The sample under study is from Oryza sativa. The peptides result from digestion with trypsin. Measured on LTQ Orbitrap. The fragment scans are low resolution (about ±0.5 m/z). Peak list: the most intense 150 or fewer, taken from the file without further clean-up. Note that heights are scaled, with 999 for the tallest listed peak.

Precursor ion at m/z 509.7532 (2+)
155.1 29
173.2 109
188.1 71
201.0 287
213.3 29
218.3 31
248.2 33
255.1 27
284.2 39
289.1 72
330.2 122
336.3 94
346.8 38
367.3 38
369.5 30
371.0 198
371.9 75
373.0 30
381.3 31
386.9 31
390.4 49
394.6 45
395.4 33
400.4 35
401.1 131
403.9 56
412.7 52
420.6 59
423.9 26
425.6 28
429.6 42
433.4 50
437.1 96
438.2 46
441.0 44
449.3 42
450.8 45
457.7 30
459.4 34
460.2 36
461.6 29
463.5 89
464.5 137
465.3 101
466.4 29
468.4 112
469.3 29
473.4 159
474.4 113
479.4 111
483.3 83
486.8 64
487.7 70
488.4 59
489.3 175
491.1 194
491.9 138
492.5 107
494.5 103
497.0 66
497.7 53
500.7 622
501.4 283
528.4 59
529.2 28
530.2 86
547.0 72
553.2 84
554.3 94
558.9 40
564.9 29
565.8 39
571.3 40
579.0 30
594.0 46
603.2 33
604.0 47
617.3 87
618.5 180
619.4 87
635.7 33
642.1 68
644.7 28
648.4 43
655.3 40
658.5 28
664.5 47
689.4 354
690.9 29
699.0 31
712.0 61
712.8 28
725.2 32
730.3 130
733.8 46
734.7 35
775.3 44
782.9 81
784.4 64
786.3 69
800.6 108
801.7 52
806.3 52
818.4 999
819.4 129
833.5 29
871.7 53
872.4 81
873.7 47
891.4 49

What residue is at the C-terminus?
The residue is lysine (K).

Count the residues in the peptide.
It has 10 residues.

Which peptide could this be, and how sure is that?
AEEAESLAAK
Conf.: 0.99

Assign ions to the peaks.
201.0: b2, 289.1: y3, 330.2: b3, 401.1: b4, 489.3: y5, 500.7: parent-H2O++, 530.2: b5, 617.3: b6, 689.4: y7, 730.3: b7, 818.4: y8, 819.4: y8 isotope, 872.4: b9

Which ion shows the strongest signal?
m/z 818.4 is labelled y8, which refers to the last 8 residues (EAESLAAK), charge 1+.

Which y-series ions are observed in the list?
y3, y5, y7 and y8.